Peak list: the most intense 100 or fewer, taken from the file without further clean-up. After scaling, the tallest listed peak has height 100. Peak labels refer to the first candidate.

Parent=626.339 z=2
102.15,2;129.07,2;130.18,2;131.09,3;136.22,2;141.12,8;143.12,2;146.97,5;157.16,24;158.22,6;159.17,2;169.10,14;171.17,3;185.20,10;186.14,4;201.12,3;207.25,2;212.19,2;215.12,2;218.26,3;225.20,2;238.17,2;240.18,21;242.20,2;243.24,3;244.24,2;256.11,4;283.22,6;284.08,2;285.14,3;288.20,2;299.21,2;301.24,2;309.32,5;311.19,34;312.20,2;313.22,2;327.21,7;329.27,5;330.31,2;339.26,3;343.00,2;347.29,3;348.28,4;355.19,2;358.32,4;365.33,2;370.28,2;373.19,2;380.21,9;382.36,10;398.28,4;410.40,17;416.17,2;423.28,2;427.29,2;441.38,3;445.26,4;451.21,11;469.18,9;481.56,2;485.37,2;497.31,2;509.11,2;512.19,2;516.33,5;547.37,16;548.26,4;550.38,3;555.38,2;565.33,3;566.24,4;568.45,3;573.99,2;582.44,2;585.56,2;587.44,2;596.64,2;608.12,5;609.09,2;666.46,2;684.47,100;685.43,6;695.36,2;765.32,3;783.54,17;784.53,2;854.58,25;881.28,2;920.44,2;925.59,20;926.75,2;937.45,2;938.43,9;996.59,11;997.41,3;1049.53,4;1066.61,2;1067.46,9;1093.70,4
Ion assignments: y_3 +GPK = 301.24; y_4 +G = 358.32; y_5 +S = 445.26; y_6 +A = 516.33; y_7 +A = 587.44; y_8 +P = 684.47; y_9 +V = 783.54; y_10 +A = 854.58; y_11 +A = 925.59; y_12 +A = 996.59; y_13 +P = 1093.70; y_13²⁺ = 547.37; b_3 +SAP = 256.11; b_4 +A = 327.21; b_5 +A = 398.28; b_6 +A = 469.18; b_7 +V = 568.45; y_3-H2O = 283.22; b_2-H2O = 141.12; b_3-H2O = 238.17; b_4-H2O = 309.32; b_5-H2O = 380.21; b_6-H2O = 451.21; b_7-H2O = 550.38; a_2 = 131.09; a_5 = 370.28; a_6 = 441.38; y_8 M+1 = 685.43; y_9 M+1 = 784.53; y_11 M+1 = 926.75; y_12 M+1 = 997.41
Best match: SAPAAAVPAASGGPK
Probability: 99%
Molecular formula: C54H90N16O18
Theoretical neutral mass: 1250.6619 Da
Intensity explained: 50%
Order not fixed by the main ion series: S1-A2, G13-K15

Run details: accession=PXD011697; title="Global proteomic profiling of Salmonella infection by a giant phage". The sample was obtained from Salmonella phage SPN3US. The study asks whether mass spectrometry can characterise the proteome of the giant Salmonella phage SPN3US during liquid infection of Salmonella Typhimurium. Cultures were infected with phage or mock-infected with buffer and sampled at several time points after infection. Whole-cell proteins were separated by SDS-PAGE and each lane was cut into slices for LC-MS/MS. Cleaved with trypsin. Acquired on Orbitrap Fusion Lumos. Fragment masses are of low resolution, good to about 0.5 m/z.